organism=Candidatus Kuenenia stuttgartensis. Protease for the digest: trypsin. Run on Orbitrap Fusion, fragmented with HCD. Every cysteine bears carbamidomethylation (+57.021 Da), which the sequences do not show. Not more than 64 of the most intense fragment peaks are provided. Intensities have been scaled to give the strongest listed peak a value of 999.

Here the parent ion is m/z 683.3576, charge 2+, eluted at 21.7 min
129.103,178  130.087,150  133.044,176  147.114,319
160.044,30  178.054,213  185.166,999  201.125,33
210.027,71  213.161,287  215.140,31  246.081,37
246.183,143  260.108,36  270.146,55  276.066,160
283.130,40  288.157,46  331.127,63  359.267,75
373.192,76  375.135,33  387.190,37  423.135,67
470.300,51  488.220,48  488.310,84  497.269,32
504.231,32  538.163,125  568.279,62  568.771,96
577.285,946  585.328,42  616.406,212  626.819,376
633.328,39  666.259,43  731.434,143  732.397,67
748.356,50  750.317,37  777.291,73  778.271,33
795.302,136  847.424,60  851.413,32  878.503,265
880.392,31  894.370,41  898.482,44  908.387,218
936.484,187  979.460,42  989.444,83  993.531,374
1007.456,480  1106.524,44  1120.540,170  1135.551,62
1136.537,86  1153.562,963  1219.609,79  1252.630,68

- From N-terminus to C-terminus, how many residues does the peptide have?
  A total of 11 residues.

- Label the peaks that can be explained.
  147.11 y1 +K; 246.18 y2 +V; 359.27 y3 +L; 488.31 y4 +E; 616.41 y5 +K; 731.43 y6 +D; 878.50 y7 +F; 993.53 y8 +D; 497.27 y8++; 1153.56 y9 +C; 577.29 y9++; 1252.63 y10 +V; 626.82 y10++; 213.16 b2 +LV; 373.19 b3 +C; 488.22 b4 +D; 750.32 b6 +FD; 1007.46 b8 +KE; 504.23 b8++; 1120.54 b9 +L; 1219.61 b10 +V; 129.10 y1-H2O; 130.09 y1-NH3; 470.30 y4-H2O; 1135.55 y9-H2O; 1136.54 y9-NH3; 568.28 y9-H2O++; 568.77 y9-NH3++; 989.44 b8-H2O; 185.17 a2; 979.46 a8; 260.11 int VC; 276.07 int CD; 375.14 int VCD; 423.14 int CDF; 538.16 int CDFD; 133.04 Imm-C(cam)

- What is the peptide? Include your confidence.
  LVCDFDKELVK [99%]

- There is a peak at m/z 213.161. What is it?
  The peak at m/z 213.161 is assigned to b2, which represents the first 2 residues (LV), charge 1+.

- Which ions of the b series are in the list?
  b2, b3, b4, b6, b8, b9 and b10.

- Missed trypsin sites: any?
  Yes, 1: after K7.

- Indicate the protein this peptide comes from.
  DUF4340 domain-containing protein (KsCSTR_20450, Q1Q2S8, Kuenenia stuttgartiensis), residues 469 to 479 (shared; other genes: 1).